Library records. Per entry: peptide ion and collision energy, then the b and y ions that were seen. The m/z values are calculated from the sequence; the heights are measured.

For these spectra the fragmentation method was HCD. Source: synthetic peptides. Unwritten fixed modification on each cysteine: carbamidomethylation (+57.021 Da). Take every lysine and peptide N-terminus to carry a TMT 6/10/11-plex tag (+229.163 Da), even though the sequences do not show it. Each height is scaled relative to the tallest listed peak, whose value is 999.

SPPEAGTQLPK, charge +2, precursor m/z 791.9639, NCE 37
317.202 [420] (b1)
376.276 [110] (y1)
414.255 [20] (b2)
473.328 [999] (y2)
585.340 [60] (y9^2)
586.413 [140] (y3)
633.866 [529] (y10^2)
640.350 [110] (b4)
711.387 [50] (b5)
714.471 [60] (y4)
768.409 [40] (b6)
815.519 [50] (y5)
869.457 [60] (b7)
872.540 [110] (y6)
943.577 [90] (y7)
997.515 [160] (b8)
1072.620 [40] (y8)
1110.599 [130] (b9)
1169.673 [90] (y9)
1266.725 [190] (y10)

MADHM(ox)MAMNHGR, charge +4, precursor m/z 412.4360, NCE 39
175.119 [240] (y1)
185.103 [150] (y3^2)
232.140 [569] (y2)
242.125 [60] (y4^2)
307.645 [30] (y5^2)
342.670 [679] (b4^2)
361.211 [170] (b1)
369.199 [250] (y3)
408.684 [30] (y7^2)
416.188 [350] (b5^2)
432.248 [180] (b2)
481.708 [70] (b6^2)
482.202 [20] (y8^2)
483.242 [210] (y4)
517.227 [30] (b7^2)
547.275 [999] (b3)
614.283 [110] (y5)
684.334 [110] (b4)
685.320 [160] (y6)
816.360 [30] (y7)

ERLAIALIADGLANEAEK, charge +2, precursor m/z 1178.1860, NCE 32
359.213 [30] (b1)
376.276 [619] (y1)
505.318 [140] (y2)
515.314 [80] (b2)
576.355 [250] (y3)
628.398 [30] (b3)
648.398 [40] (b10^2)
699.435 [30] (b4)
705.398 [70] (y4)
812.519 [70] (b5)
819.441 [100] (y5)
883.556 [60] (b6)
890.478 [100] (y6)
990.552 [50] (b17^2)
996.640 [60] (b7)
999.083 [40] (y17^2)
1003.562 [30] (y7)
1060.584 [999] (y8)
1109.724 [70] (b8)
1175.611 [70] (y9)
1180.761 [50] (b9)
1246.648 [90] (y10)
1295.788 [829] (b10)
1359.732 [50] (y11)
1543.853 [30] (y13)

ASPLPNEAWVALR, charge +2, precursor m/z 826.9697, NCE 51
175.119 [809] (y1)
288.203 [110] (y2)
301.207 [999] (b1)
359.240 [150] (y3)
388.239 [899] (b2)
458.309 [90] (y4)
485.292 [110] (b3)
598.376 [939] (b4)
644.388 [60] (y5)
715.425 [120] (y6)
809.472 [110] (b6)
844.468 [30] (y7)
938.514 [100] (b7)
958.510 [30] (y8)
1009.552 [40] (b8)
1055.563 [50] (y9)
1265.700 [20] (y11)

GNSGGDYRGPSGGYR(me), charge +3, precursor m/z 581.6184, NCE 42
189.135 [260] (y1)
287.192 [60] (b1)
325.666 [30] (y6^2)
352.198 [20] (y2)
401.235 [70] (b2)
409.219 [10] (y3)
432.228 [30] (y8^2)
466.241 [60] (y4)
488.267 [60] (b3)
513.759 [999] (y9^2)
518.754 [60] (b8^2)
545.288 [50] (b4)
547.265 [50] (b9^2)
553.273 [90] (y5)
602.310 [80] (b5)
650.326 [120] (y6)
696.329 [60] (b13^2)
707.347 [350] (y7)
717.336 [719] (b6)
777.860 [50] (b14^2)
880.400 [50] (b7)

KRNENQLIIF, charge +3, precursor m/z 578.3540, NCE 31
166.086 [110] (y1)
279.170 [80] (y2)
493.811 [10] (b4^2)
550.832 [20] (b5^2)
614.862 [370] (b6^2)
671.404 [999] (b7^2)
727.946 [859] (b8^2)
784.488 [140] (b9^2)

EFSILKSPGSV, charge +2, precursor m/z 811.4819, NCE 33
205.118 [20] (y2)
359.213 [350] (b1)
446.225 [130] (y5)
506.281 [180] (b2)
588.873 [639] (b6^2)
593.313 [200] (b3)
632.379 [999] (y10^2)
680.916 [20] (b8^2)
706.397 [230] (b4)
709.426 [230] (b9^2)
752.942 [370] (b10^2)
803.482 [270] (y6)
819.481 [250] (b5)
916.567 [190] (y7)
1029.651 [70] (y8)
1116.683 [120] (y9)
1176.739 [70] (b6)
1263.771 [210] (b7)

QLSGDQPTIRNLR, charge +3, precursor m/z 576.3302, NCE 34
175.119 [130] (y1)
288.203 [10] (y2)
358.229 [90] (b1)
402.246 [30] (y3)
435.269 [50] (y7^2)
471.313 [80] (b2)
499.299 [999] (y8^2)
558.347 [60] (y4)
585.322 [20] (y10^2)
615.366 [30] (b4)
628.839 [40] (y11^2)
663.372 [20] (b10^2)
685.381 [70] (y12^2)
720.394 [40] (b11^2)
730.393 [519] (b5)
776.936 [50] (b12^2)
858.452 [60] (b6)

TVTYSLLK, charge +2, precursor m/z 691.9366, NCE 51
331.218 [999] (b1)
376.276 [300] (y1)
430.286 [500] (b2)
489.360 [130] (y2)
531.334 [430] (b3)
602.444 [30] (y3)
689.476 [30] (y4)
694.397 [150] (b4)
781.429 [120] (b5)

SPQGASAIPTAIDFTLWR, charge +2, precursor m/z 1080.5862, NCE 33
175.119 [250] (y1)
317.202 [919] (b1)
361.198 [60] (y2)
414.255 [10] (b2)
474.282 [40] (y3)
542.314 [190] (b3)
575.330 [50] (y4)
599.335 [140] (b4)
610.327 [20] (y10^2)
670.372 [240] (b5)
722.398 [919] (y5)
757.404 [170] (b6)
828.441 [509] (b7)
837.425 [90] (y6)
922.489 [170] (y17^2)
941.525 [999] (b8)
950.509 [40] (y7)
1021.547 [60] (y8)
1122.594 [50] (y9)
1139.626 [20] (b10)
1210.663 [40] (b11)
1219.647 [879] (y10)
1323.747 [40] (b12)
1332.731 [100] (y11)
1403.768 [80] (y12)
1438.774 [150] (b13)
1490.800 [120] (y13)
1561.837 [20] (y14)
1618.859 [60] (y15)
1843.970 [120] (y17)

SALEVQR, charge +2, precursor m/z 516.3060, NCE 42
175.119 [869] (y1)
303.178 [70] (y2)
317.202 [160] (b1)
388.239 [350] (b2)
402.246 [270] (y3)
501.323 [440] (b3)
531.289 [60] (y4)
630.366 [999] (b4)
644.373 [50] (y5)
715.410 [80] (y6)
729.434 [200] (b5)
857.493 [110] (b6)

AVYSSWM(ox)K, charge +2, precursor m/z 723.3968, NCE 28
301.207 [849] (b1)
376.276 [410] (y1)
400.276 [999] (b2)
523.311 [200] (y2)
563.339 [529] (b3)
573.297 [30] (y7^2)
650.371 [300] (b4)
709.390 [190] (y3)
737.403 [300] (b5)
796.422 [150] (y4)
883.455 [310] (y5)
923.482 [170] (b6)
1046.518 [390] (y6)
1070.518 [70] (b7)
1145.586 [200] (y7)

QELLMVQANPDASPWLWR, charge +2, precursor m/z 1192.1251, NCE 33
175.119 [300] (y1)
358.229 [460] (b1)
361.198 [100] (y2)
474.282 [60] (y3)
487.271 [819] (b2)
600.355 [729] (b3)
660.362 [60] (y4)
713.440 [899] (b4)
757.414 [210] (y5)
844.480 [999] (b5)
915.484 [849] (y7)
943.548 [500] (b6)
1071.607 [320] (b7)
1127.563 [370] (y9)
1142.644 [190] (b8)
1241.606 [150] (y10)
1256.687 [230] (b9)
1312.643 [200] (y11)
1440.702 [190] (y12)
1468.767 [90] (b11)
1539.770 [150] (y13)
1670.811 [80] (y14)